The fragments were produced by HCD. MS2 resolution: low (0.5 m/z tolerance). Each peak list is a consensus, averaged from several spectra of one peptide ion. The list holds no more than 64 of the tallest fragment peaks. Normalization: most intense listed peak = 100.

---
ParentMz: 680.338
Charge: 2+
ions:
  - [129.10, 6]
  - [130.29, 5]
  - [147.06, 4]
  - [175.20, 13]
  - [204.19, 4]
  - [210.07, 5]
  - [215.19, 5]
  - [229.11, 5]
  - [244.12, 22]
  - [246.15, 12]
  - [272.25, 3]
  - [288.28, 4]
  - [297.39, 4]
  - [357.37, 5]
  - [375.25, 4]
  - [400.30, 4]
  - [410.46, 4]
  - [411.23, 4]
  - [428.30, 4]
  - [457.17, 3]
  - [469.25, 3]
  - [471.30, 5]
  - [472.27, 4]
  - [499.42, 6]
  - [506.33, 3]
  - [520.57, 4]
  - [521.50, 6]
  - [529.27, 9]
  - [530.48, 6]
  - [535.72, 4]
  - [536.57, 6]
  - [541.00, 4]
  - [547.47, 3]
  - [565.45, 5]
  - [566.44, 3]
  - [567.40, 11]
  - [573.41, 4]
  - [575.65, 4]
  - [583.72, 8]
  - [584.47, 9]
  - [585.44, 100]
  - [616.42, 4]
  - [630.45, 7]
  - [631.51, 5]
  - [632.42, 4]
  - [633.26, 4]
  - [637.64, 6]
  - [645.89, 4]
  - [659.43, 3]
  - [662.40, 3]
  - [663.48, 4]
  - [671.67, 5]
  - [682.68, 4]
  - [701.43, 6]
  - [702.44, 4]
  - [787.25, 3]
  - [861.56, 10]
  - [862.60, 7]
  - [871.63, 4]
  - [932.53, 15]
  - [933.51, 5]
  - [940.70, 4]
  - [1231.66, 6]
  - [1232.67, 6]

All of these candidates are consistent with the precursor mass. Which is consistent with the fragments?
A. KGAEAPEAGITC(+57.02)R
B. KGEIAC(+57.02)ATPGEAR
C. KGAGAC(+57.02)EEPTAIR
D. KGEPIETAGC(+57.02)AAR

Best fit: B
Count of matched b and y ions: 4 for A, 13 for B, 5 for C and 4 for D.

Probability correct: 99%
Fragment matches: 175.20 -> y1 | 229.11 -> y2-NH3 | 246.15 -> y2 | 297.39 -> b3-H2O | 375.25 -> y3 | 400.30 -> a4 | 410.46 -> b4-H2O | 411.23 -> b4-NH3 | 428.30 -> b4 | 471.30 -> a5 | 499.42 -> b5 | 529.27 -> y5 | 584.47 -> b12-H2O++ | 616.42 -> y12++ | 630.45 -> y6 | 659.43 -> b6 | 701.43 -> y7 | 861.56 -> y8 | 932.53 -> y9 | 933.51 -> y9 iso1 | 1231.66 -> y12